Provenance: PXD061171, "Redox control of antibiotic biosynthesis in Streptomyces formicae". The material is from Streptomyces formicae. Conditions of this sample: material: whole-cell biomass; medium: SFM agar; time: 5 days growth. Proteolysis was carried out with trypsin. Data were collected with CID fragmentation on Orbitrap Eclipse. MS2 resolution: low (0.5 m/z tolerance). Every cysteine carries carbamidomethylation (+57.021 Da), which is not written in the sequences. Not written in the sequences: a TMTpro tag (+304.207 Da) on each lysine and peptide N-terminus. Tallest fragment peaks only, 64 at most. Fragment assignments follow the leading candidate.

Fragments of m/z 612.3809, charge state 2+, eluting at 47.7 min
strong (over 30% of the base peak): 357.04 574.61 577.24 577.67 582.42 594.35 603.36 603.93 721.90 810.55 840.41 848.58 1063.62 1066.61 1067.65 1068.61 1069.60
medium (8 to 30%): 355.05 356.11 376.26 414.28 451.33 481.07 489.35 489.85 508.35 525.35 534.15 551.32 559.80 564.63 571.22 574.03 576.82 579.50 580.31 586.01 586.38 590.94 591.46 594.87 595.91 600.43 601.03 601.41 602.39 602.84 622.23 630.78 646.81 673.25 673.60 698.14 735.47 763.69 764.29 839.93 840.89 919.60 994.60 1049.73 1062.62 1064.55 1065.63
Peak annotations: 848.58 y8, 603.36 precursor-18^2+, 810.55 b5, 735.47 y7, 376.26 b1, 489.35 b2, 414.28 y4, 1049.73 b8, 551.32 y5, 602.39 b3, 622.23 y6, 673.60 b4
Potential peptides:
1. AILAHPAAR (0.99)
Mods: only the fixed ones; Backbone bonds with an ion: 6 of 8; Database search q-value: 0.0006; From protein: asparagine synthase (glutamine-hydrolyzing) (KY5_0589c, A0A291Q285); Protein positions: 167-175